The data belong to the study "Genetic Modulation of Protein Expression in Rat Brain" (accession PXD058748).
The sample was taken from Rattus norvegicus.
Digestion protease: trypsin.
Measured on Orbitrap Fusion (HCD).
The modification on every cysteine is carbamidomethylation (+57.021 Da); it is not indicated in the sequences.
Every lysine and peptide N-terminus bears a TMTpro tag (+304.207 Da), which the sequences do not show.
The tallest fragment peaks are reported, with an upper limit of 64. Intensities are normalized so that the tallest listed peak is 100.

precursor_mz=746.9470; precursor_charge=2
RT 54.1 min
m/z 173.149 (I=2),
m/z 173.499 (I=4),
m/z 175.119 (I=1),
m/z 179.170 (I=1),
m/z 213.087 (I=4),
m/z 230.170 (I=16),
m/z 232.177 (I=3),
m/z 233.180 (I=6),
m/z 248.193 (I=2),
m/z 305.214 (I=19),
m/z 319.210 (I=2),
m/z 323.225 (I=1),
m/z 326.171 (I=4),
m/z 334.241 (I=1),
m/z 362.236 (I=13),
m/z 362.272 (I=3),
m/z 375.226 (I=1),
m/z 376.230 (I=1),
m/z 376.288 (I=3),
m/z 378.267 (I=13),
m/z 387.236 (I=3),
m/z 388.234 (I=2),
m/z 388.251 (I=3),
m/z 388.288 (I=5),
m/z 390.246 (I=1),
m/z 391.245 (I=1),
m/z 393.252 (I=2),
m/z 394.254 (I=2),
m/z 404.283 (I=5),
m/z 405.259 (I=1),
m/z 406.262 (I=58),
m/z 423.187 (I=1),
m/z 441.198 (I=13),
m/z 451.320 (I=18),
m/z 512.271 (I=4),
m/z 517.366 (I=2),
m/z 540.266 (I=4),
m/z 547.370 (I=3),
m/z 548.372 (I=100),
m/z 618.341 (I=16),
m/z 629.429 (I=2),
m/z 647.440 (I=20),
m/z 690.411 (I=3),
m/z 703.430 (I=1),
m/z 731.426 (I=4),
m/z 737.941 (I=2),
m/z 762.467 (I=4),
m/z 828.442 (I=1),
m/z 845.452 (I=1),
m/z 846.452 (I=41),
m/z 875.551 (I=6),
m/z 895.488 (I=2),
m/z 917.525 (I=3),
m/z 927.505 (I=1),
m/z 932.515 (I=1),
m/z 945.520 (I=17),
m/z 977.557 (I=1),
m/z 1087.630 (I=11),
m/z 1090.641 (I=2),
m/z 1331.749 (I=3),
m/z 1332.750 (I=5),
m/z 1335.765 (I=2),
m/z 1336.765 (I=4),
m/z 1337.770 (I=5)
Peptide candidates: {"TPDLDVPK": "99%"}
Formula: C55[13C]14H115N11[15N]4O20 | Precursor mass error: +0.0 ppm | Matched intensity: 74% | Backbone bonds with an ion: 6 of 7 | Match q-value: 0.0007 | Protein match: WD repeat-containing protein 44 (Wdr44, Q9R037) | Residues: 263-270 | Organism: Rattus norvegicus | Measured neutral mass: 1491.879 Da | Residues whose order the peaks leave open: P2-D3
Ions assigned:
m/z 173.149 (I=2) [?],
m/z 173.499 (I=4) [?],
m/z 175.119 (I=1) [?],
m/z 179.170 (I=1) [?],
m/z 213.087 (I=4) [int. PD],
m/z 230.170 (I=16) [?],
m/z 232.177 (I=3) [?],
m/z 233.180 (I=6) [?],
m/z 248.193 (I=2) [?],
m/z 305.214 (I=19) [tag ion],
m/z 319.210 (I=2) [?],
m/z 323.225 (I=1) [?],
m/z 326.171 (I=4) [int. PDL],
m/z 334.241 (I=1) [?],
m/z 362.236 (I=13) [?],
m/z 362.272 (I=3) [?],
m/z 375.226 (I=1) [?],
m/z 376.230 (I=1) [?],
m/z 376.288 (I=3) [?],
m/z 378.267 (I=13) [a1],
m/z 387.236 (I=3) [?],
m/z 388.234 (I=2) [?],
m/z 388.251 (I=3) [?],
m/z 388.288 (I=5) [?],
m/z 390.246 (I=1) [?],
m/z 391.245 (I=1) [?],
m/z 393.252 (I=2) [?],
m/z 394.254 (I=2) [?],
m/z 404.283 (I=5) [?],
m/z 405.259 (I=1) [?],
m/z 406.262 (I=58) [b1],
m/z 423.187 (I=1) [?],
m/z 441.198 (I=13) [int. PDLD],
m/z 451.320 (I=18) [y1],
m/z 512.271 (I=4) [?],
m/z 517.366 (I=2) [?],
m/z 540.266 (I=4) [int. PDLDV],
m/z 547.370 (I=3) [?],
m/z 548.372 (I=100) [y2],
m/z 618.341 (I=16) [b3],
m/z 629.429 (I=2) [y3-H2O],
m/z 647.440 (I=20) [y3],
m/z 690.411 (I=3) [?],
m/z 703.430 (I=1) [a4],
m/z 731.426 (I=4) [b4],
m/z 737.941 (I=2) [precursor-H2O++],
m/z 762.467 (I=4) [y4],
m/z 828.442 (I=1) [b5-H2O],
m/z 845.452 (I=1) [?],
m/z 846.452 (I=41) [b5],
m/z 875.551 (I=6) [y5],
m/z 895.488 (I=2) [?],
m/z 917.525 (I=3) [a6],
m/z 927.505 (I=1) [b6-H2O],
m/z 932.515 (I=1) [?],
m/z 945.520 (I=17) [b6],
m/z 977.557 (I=1) [?],
m/z 1087.630 (I=11) [y7],
m/z 1090.641 (I=2) [?],
m/z 1331.749 (I=3) [?],
m/z 1332.750 (I=5) [?],
m/z 1335.765 (I=2) [?],
m/z 1336.765 (I=4) [?],
m/z 1337.770 (I=5) [?]